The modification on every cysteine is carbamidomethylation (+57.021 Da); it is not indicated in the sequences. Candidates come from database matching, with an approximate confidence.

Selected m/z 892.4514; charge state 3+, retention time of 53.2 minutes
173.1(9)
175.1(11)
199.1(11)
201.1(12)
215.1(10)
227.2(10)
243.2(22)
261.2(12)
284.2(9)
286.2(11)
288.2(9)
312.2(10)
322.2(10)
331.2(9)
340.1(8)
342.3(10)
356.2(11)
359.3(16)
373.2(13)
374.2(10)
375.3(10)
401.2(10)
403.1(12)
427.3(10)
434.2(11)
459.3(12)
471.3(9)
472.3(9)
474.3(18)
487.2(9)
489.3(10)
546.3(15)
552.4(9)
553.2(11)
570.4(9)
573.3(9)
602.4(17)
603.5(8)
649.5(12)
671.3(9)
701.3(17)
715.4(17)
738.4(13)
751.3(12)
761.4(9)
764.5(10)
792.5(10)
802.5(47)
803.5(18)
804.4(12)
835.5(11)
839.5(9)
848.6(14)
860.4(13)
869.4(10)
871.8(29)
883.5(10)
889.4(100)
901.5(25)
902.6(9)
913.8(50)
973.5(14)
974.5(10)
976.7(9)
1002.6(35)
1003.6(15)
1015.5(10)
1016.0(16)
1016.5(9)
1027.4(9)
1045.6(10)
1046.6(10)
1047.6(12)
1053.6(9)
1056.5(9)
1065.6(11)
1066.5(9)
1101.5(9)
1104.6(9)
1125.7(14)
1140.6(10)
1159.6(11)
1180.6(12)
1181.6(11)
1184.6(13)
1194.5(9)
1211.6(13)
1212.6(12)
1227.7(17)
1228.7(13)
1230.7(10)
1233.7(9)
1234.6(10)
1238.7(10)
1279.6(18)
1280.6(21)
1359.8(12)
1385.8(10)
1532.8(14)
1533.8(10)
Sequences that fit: {"VSGGSSIIGDDLSQEDITVSIQDAIR": "99%"}
Modified residues: none; Elemental formula: C111H187N31O45; Monoisotopic mass: 2674.3297 Da; Precursor error: +1.0 ppm; Matched intensity: 20%; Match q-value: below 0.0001; Protein's organism: Nitrosopumilus maritimus; Measured neutral mass: 2674.332 Da
Matched peaks:
175.1 → y1
288.2 → y2
359.3 → y3
474.3 → y4
602.4 → y5
603.5 → y5 M+1
715.4 → y6
802.5 → y7
803.5 → y7 M+1
901.5 → y8
902.6 → y8 M+1
1002.6 → y9
1003.6 → y9 M+1
1194.5 → b24++
1230.7 → y11
1359.8 → y12

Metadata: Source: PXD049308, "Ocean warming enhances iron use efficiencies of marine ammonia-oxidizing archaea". The sample is from Nitrosopumilus maritimus SCM1. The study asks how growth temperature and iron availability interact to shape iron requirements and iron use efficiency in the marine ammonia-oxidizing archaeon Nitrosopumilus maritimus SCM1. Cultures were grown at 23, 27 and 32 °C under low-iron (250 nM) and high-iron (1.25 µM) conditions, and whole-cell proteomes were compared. Sample conditions: strain: SCM1; material: whole cells; medium: trace metal clean medium with 1 mM ammonia. Protein cleavage by trypsin. Acquired on Orbitrap Fusion. The fragment scans are low resolution (about ±0.5 m/z).